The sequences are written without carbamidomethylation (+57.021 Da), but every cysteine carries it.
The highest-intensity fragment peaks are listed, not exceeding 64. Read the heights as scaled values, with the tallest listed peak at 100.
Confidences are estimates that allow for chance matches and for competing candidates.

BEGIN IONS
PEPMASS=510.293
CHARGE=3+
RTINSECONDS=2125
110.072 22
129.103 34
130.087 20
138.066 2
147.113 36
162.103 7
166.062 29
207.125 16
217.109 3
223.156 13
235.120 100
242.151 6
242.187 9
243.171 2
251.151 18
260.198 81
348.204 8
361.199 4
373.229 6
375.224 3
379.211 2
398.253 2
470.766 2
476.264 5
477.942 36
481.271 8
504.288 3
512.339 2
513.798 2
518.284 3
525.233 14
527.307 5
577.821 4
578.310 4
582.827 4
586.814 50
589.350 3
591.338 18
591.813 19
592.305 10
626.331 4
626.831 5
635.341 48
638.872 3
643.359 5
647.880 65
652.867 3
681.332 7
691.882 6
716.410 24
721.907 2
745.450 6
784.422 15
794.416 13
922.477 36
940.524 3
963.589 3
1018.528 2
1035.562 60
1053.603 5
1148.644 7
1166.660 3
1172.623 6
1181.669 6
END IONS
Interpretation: PHLQIRPPSQDLK [0.99]
Mods: none | Elemental formula: C68H113N21O19 | Monoisotopic mass: 1527.8522 Da | Bonds covered: 10 of 12 | Protein match: Endoplasmic reticulum mannosyl-oligosaccharide 1,2-alpha-mannosidase (MAN1B1, Q9UKM7) | Location: 166-178 | Observed mass: 1527.857 Da | Order taken from the database: P7-S9
Matched peaks: {"235.120": "b2", "260.198": "y2", "647.880": "y11++", "635.341": "b11++", "147.113": "y1", "477.942": "y12+++", "129.103": "y1-H2O", "716.410": "y12++", "110.072": "H immonium", "130.087": "y1-NH3", "591.338": "y10++", "251.151": "internal-HL", "207.125": "a2", "784.422": "y7", "525.233": "internal-PPSQD", "223.156": "internal-HL-CO", "242.187": "y2-H2O", "348.204": "b3", "745.450": "b6", "373.229": "b6++", "1181.669": "y10", "691.882": "b12++", "242.151": "internal-LQ", "476.264": "b4", "527.307": "y9++", "1053.603": "y9", "626.831": "b11-NH3++", "582.827": "y10-NH3++", "577.821": "b10++", "626.331": "b11-H2O++", "504.288": "precursor-H2O+++", "217.109": "b2-H2O", "940.524": "y8", "589.350": "b5", "375.224": "y3", "638.872": "y11-H2O++", "398.253": "internal-QIR", "243.171": "y2-NH3", "513.798": "b9++", "470.766": "y8++", "379.211": "internal-HLQ"}

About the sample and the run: The origin of the sample is Homo sapiens. MS/MS fragmentation: HCD.